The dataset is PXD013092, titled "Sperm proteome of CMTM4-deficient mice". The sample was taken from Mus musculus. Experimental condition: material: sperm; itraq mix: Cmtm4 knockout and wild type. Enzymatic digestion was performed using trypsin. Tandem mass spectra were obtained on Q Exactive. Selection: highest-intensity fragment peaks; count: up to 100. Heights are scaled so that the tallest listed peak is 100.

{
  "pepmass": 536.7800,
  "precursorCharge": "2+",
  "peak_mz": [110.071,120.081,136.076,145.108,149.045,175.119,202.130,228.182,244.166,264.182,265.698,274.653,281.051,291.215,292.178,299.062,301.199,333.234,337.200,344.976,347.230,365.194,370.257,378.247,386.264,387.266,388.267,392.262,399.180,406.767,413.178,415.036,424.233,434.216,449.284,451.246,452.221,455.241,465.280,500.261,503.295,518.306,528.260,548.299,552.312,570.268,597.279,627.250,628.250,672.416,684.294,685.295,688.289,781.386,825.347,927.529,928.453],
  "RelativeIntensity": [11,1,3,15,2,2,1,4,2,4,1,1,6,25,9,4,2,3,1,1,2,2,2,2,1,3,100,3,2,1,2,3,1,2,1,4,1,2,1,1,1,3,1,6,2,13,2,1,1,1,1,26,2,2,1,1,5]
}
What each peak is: 291.215 y1 +K(+144.10), 388.267 y2 +P, 503.295 y3 +D, 455.241 b4, 570.268 b5 +D, 685.295 b6 +D, 370.257 y2-H2O, 528.260 p-NH3²⁺, 145.108 cleaved tag
Proposed peptide: (+42.01)-ALDIDDPK(+144.10), probability 35%
Neutral mass: 1071.545 Da